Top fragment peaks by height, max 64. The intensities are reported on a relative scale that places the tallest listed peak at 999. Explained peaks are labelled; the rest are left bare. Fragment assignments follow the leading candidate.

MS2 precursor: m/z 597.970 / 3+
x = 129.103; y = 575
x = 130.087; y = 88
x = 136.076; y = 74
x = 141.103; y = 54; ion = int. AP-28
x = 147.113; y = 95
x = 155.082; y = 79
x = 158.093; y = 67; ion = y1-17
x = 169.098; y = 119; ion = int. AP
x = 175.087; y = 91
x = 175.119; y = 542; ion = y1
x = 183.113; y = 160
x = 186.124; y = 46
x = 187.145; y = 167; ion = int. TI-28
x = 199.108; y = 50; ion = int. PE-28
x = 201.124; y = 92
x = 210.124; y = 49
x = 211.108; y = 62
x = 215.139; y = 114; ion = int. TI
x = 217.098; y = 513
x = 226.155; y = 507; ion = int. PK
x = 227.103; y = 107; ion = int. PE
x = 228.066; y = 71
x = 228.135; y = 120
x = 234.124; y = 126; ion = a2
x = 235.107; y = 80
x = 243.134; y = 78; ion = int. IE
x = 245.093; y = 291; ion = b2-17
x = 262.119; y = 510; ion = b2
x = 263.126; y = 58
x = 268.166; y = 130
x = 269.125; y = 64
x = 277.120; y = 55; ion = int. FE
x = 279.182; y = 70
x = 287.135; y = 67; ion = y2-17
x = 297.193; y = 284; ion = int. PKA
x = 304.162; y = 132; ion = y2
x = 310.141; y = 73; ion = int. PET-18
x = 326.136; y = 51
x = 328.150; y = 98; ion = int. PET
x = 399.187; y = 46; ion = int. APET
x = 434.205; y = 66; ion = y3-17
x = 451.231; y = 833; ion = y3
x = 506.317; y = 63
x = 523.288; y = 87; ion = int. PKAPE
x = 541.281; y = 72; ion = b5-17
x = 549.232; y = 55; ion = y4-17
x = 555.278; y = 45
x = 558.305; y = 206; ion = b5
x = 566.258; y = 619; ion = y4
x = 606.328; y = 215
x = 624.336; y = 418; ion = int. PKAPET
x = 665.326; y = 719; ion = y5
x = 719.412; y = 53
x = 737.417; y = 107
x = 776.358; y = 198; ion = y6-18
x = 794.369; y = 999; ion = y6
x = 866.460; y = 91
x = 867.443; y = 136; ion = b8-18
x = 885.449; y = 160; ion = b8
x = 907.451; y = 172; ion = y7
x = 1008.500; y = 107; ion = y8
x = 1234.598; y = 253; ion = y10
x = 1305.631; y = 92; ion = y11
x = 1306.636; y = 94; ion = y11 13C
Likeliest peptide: FNPKAPETIEVDFER
ID confidence: 99%
PTMs: none | Intensity explained: 74% | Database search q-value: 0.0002 | Species: Nitrospira moscoviensis | Precursor neutral mass: 1790.888 Da | Order not fixed by the main ion series: F1-N2, P3-K4, P6-E7

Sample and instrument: organism=Nitrospira moscoviensis. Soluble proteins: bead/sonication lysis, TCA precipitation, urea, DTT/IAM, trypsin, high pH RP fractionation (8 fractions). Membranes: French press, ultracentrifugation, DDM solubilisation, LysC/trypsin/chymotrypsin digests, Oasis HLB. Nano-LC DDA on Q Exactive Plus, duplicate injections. Recorded for this sample: strain: M-1; genome: NZ_CP011801.1; material: cells; medium: NOB mineral salts medium with nitrite; setting: membrane bioreactor, steady state; extract: membrane protein fraction (DDM solubilised). Cleaved with trypsin.